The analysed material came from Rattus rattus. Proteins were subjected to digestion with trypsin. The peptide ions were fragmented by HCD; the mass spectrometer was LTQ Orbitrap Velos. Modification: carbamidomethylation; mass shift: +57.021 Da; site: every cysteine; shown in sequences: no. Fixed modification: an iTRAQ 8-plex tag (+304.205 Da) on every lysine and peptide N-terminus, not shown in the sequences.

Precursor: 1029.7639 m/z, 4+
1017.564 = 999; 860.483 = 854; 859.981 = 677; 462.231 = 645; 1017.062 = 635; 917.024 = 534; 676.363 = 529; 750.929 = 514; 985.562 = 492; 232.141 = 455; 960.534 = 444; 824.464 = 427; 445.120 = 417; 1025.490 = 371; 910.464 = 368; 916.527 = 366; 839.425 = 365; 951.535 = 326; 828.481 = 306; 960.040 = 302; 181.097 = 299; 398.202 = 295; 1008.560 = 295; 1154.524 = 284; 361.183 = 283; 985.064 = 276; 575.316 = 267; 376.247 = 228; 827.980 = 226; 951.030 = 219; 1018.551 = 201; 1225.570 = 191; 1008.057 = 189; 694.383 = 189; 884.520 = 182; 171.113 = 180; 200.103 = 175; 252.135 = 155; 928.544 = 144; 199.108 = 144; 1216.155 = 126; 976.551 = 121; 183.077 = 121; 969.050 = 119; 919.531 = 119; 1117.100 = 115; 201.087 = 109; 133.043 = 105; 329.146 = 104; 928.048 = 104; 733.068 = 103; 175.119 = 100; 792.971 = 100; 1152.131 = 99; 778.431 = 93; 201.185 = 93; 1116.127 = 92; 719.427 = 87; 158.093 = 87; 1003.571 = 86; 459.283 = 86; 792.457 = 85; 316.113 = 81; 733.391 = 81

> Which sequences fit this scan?
1. AM(ox)AAINERPIIFALSNPTAQAECTAEDAYTLTEGR, 0.99

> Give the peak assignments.
m/z 133.04: imm. C(cam)
m/z 158.09: y1-NH3
m/z 171.11: int(PT-CO)
m/z 175.12: y1
m/z 181.10: y3^2
m/z 183.08: int(AE-H2O)
m/z 199.11: int(PT)
m/z 200.10: int(AQ)
m/z 201.09: int(AE)
m/z 232.14: y2
m/z 316.11: int(AED)
m/z 329.15: int(QAE)
m/z 361.18: y3
m/z 376.25: b1
m/z 398.20: int(PTAQ)
m/z 459.28: b2-CH4SO
m/z 462.23: y4
m/z 575.32: y5
m/z 676.36: y6
m/z 694.38: b10^2
m/z 750.93: b11^2
m/z 824.46: b12^2
m/z 828.48: b6-CH4SO
m/z 839.43: y7
m/z 859.98: b13^2
m/z 860.48: b13^2 isotope
m/z 910.46: y8
m/z 916.53: b14^2
m/z 917.02: b14^2 isotope
m/z 951.03: b15-H2O^2
m/z 951.54: b15-NH3^2
m/z 960.04: b15^2
m/z 960.53: b15^2 isotope
m/z 1008.06: b16-H2O^2
m/z 1008.56: b16-H2O^2 isotope
m/z 1017.06: b16^2
m/z 1017.56: b16^2 isotope
m/z 1025.49: y9
m/z 1154.52: y10
m/z 1225.57: y11

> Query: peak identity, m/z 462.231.
The peak at m/z 462.231 comes from y4, that is, the last 4 residues (TEGR), charge 1+.

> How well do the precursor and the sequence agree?
Taking 1029.7634 as the calculated m/z, the error equals +0.4 ppm.

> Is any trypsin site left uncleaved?
There are none.

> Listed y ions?
y1, y2, y3, y4, y5, y6, y7, y8, y9, y10 and y11.